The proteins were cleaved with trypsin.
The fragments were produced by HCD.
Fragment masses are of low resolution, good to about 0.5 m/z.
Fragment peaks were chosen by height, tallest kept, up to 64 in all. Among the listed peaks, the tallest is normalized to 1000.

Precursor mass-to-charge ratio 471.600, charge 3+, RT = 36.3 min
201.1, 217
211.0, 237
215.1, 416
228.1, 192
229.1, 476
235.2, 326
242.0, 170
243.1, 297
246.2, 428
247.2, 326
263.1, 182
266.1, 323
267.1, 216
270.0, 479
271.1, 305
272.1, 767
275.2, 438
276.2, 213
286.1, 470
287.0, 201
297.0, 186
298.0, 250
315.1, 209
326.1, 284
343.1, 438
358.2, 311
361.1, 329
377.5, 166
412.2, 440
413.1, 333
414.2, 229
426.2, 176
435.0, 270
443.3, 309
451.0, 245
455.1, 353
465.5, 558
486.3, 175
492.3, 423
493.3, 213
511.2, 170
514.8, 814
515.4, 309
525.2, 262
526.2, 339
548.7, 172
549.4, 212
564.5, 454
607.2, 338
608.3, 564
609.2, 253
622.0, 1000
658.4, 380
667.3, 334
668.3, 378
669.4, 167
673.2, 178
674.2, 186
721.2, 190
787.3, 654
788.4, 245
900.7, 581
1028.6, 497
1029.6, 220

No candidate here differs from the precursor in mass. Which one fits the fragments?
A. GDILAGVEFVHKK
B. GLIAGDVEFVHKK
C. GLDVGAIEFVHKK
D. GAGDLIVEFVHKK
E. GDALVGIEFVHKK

C
Matched b and y ions stand at 8 for A, 7 for B, 13 for C, 7 for D and 7 for E.

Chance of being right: 0.90
Ion assignments: 275.2: y2 | 286.1: b3 | 412.2: y3 | 451.0: y7 2+ | 486.3: y8 2+ | 492.3: b10-H2O 2+ | 511.2: y4 | 514.8: y9 2+ | 564.5: y10 2+ | 622.0: y11 2+ | 658.4: y5 | 787.3: y6 | 788.4: y6 13C | 1028.6: y9 | 1029.6: y9 13C